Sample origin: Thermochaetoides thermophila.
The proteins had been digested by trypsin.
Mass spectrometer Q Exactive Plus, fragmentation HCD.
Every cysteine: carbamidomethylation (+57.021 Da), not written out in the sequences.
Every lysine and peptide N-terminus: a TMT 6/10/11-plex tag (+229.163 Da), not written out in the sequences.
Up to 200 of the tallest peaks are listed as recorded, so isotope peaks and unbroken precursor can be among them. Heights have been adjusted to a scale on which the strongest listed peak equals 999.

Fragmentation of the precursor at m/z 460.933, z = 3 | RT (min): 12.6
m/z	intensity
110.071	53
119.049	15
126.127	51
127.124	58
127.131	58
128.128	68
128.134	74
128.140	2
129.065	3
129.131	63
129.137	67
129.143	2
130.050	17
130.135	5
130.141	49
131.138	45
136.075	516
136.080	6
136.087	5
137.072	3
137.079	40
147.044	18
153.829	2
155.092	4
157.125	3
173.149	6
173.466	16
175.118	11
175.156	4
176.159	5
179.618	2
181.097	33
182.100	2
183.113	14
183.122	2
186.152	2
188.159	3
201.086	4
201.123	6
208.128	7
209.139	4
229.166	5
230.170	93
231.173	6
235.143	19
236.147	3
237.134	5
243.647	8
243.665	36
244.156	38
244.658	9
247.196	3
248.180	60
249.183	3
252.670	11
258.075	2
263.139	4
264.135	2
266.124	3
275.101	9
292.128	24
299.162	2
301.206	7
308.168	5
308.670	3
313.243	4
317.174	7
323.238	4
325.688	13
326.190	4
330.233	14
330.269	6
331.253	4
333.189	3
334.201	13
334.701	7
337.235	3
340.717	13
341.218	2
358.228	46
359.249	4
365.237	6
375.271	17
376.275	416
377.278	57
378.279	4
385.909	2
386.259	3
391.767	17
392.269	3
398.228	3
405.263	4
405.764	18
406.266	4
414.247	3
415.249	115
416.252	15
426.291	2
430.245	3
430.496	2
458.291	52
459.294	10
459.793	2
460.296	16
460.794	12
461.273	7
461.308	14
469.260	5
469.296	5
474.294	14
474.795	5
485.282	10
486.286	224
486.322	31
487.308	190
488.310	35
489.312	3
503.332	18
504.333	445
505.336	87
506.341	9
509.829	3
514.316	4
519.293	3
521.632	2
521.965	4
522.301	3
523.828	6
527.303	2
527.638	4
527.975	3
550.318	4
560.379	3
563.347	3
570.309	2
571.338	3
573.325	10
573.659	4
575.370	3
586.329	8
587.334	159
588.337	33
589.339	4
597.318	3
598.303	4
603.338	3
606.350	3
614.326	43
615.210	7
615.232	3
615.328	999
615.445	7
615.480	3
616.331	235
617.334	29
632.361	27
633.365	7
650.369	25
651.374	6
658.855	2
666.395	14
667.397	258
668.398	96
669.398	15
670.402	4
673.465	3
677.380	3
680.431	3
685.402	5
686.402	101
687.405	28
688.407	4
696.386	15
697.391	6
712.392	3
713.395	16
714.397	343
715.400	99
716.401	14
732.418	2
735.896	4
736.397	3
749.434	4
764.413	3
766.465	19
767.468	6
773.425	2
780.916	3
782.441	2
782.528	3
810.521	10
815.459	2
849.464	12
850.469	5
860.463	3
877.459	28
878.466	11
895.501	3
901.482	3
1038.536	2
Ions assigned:
376.28 y1 +K
504.33 y2 +Q
252.67 y2²⁺
667.40 y3 +Y
334.20 y3²⁺
766.47 y4 +V
895.50 y5 +E
358.23 b1 +Q
415.25 b2 +G
486.29 b3 +A
615.33 b4 +E
714.40 b5 +V
877.46 b6 +Y
359.25 y1-NH3
486.32 y2-H2O
487.31 y2-NH3
244.16 y2-NH3²⁺
650.37 y3-NH3
325.69 y3-NH3²⁺
749.43 y4-NH3
469.26 b3-NH3
597.32 b4-H2O
598.30 b4-NH3
696.39 b5-H2O
330.23 a1
458.29 a3
587.33 a4
686.40 a5
849.46 a6
129.07 int. GA
201.09 int. AE
235.14 int. VY-CO
263.14 int. VY
264.14 int. YQ-CO
292.13 int. YQ
136.08 immonium Y
230.17 whole tag
126.13 reporter
127.12 reporter
127.13 reporter
128.13 reporter
128.13 reporter
128.14 reporter
129.13 reporter
129.14 reporter
129.14 reporter
130.14 reporter
130.14 reporter
131.14 reporter
231.17 whole tag M+1
236.15 int. VY-CO M+1
244.66 y2-NH3²⁺ M+1
326.19 y3-NH3²⁺ M+1
334.70 y3²⁺ M+1
377.28 y1 M+1
378.28 y1 M+2
416.25 b2 M+1
459.29 a3 M+1
488.31 y2-NH3 M+1
489.31 y2-NH3 M+2
505.34 y2 M+1
506.34 y2 M+2
588.34 a4 M+1
589.34 a4 M+2
616.33 b4 M+1
617.33 b4 M+2
651.37 y3-NH3 M+1
668.40 y3 M+1
669.40 y3 M+2
670.40 y3 M+3
687.41 a5 M+1
688.41 a5 M+2
697.39 b5-H2O M+1
715.40 b5 M+1
716.40 b5 M+2
767.47 y4 M+1
850.47 a6 M+1
878.47 b6 M+1
Peptide matches:
* QGAEVYQK (99%)
Calculated mass: 1379.7815 Da
Share of listed intensity explained: 86%
Cleavages seen: 7 of 7
Source protein: Enolase (CTHT_0067300, G0SGR6)
Protein positions: 185-192
Taxon: Chaetomium thermophilum
Order not shown by the fragments: none